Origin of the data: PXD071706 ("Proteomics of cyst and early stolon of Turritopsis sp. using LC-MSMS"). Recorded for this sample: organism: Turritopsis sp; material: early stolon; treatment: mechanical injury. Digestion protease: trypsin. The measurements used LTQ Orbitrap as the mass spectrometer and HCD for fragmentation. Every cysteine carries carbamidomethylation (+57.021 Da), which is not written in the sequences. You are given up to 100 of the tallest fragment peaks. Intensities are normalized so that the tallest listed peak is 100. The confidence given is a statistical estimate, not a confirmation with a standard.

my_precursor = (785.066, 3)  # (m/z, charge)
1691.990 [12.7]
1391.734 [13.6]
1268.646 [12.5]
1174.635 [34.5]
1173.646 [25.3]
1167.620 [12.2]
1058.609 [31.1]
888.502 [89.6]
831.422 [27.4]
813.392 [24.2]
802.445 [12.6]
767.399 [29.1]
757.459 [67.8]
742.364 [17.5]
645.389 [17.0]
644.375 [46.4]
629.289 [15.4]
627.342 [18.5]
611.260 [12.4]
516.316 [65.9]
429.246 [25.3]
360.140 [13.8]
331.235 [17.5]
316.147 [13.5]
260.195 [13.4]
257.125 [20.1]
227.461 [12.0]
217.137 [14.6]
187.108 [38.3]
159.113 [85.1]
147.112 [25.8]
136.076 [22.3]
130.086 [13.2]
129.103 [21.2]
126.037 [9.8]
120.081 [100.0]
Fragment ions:
imm(F)	120.081
y8	888.502
a2	159.113
y7	757.459
y5	516.316
y6	644.375
b2	187.108
y10	1058.609
b8	831.422
y1	147.112
y11	1173.646
b8-H2O	813.392
y1-H2O	129.103
internal-GQA	257.125
y6-NH3	627.342
y3	331.235
b7-H2O	742.364
b6-H2O	629.289
internal-EET	360.140
y13	1391.734
b3	316.147
y2	260.195
y1-NH3	130.086
Call: SVEETTLAMAFDGIMLQGQALK (prob. 99%)
Modified residues: none | Matched intensity: 78% | Cleavages seen: 13 of 21 | Precursor neutral mass: 2352.176 Da | Order taken from the database: S1-V2, E4-A8, A10-F11, G13-I14, G18-Q19